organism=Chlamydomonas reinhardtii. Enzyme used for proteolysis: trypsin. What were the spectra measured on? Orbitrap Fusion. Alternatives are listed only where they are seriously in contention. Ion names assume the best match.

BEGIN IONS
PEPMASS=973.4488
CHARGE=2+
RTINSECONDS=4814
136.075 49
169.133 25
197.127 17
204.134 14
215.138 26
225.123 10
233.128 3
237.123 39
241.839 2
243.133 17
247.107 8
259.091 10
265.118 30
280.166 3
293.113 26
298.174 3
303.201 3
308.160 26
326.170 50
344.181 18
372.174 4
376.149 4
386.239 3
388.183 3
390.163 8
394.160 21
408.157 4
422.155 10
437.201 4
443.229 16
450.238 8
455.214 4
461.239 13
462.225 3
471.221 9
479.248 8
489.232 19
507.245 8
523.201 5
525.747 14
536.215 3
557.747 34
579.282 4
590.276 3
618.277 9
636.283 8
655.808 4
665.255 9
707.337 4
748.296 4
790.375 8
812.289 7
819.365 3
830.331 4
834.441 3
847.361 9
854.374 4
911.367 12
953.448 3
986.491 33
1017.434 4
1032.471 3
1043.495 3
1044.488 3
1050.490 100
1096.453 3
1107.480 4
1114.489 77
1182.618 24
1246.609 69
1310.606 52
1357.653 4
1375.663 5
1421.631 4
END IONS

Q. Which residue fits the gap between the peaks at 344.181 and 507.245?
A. Taking the difference yields 163.064, in agreement with tyrosine (Y), residue mass 163.063.

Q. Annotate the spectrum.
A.
1050.490: y9-64
1114.489: y9
1246.609: y11-64
1310.606: y11
326.170: b3-18
136.075: Y immonium
557.747: y9^2
215.138: a2
394.160: internal TYE
489.232: b4-18
344.181: b3
243.133: b2
525.747: y9-64^2
204.134: y2
225.123: b2-18
618.277: b5-18
665.255: internal PYM(+15.99)QE
390.163: internal YEP
636.283: b5
450.238: y4
479.248: a4
790.375: y7-64
507.245: b4
812.289: internal PYM(+15.99)QEM(+15.99)
854.374: y7
408.157: internal PYM(+15.99)
579.282: y5
655.808: y11^2
376.149: internal TYE-18
1017.434: y8
707.337: y6
1421.631: y12-18
536.215: internal PYM(+15.99)Q
303.201: y3
386.239: y4-64

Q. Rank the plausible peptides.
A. ELTYEPVPYM(+15.99)QEM(+15.99)VGK [firm]

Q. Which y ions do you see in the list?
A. y2, y3, y4, y5, y6, y7, y8, y9 and y11.